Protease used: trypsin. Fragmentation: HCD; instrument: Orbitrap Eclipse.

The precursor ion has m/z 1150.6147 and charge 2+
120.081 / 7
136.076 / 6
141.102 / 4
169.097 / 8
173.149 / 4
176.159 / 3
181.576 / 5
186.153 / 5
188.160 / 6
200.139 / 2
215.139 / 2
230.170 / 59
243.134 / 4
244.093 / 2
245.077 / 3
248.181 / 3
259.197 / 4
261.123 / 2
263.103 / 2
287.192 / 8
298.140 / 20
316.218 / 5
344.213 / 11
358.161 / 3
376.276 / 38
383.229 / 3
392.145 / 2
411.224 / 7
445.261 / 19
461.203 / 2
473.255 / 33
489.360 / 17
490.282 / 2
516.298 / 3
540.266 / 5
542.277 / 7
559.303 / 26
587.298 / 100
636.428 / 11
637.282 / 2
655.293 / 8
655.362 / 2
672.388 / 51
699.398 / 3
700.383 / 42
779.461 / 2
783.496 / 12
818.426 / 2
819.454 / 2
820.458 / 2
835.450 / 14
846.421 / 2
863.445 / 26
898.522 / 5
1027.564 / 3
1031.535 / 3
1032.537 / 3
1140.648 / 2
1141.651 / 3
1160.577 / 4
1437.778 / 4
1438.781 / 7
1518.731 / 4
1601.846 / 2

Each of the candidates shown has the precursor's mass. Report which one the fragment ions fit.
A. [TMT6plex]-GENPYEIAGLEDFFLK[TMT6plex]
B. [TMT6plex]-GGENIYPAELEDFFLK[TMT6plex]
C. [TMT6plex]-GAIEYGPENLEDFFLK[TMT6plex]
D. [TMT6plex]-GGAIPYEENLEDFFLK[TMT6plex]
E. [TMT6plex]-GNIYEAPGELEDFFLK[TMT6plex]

Choice B ([TMT6plex]-GGENIYPAELEDFFLK[TMT6plex]). Counting the matched b and y ions gives 10 for A, 16 for B, 9 for C, 10 for D and 10 for E.

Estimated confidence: 99%
Peak annotations: 376.276 = y1, 489.360 = y2, 636.428 = y3, 783.496 = y4, 898.522 = y5, 1027.564 = y6, 1140.648 = y7, 1437.778 = y10, 287.192 = b1, 344.213 = b2, 473.255 = b3, 587.298 = b4, 700.383 = b5, 863.445 = b6, 1031.535 = b8, 1160.577 = b9, 846.421 = b6-NH3, 259.197 = a1, 316.218 = a2, 445.261 = a3, 559.303 = a4, 672.388 = a5, 835.450 = a6, 141.102 = PA-CO internal, 169.097 = PA internal, 215.139 = EL-CO internal, 243.134 = EL internal, 244.093 = EN internal, 245.077 = ED internal, 261.123 = YP internal, 263.103 = DF internal, 298.140 = PAE internal, 358.161 = LED internal, 392.145 = EDF internal, 411.224 = PAEL internal, 461.203 = YPAE internal, 540.266 = PAELE internal, 655.293 = PAELED internal, 120.081 = imm(F), 136.076 = imm(Y), 230.170 = tag ion, 1032.537 = b8 iso1, 1141.651 = y7 iso1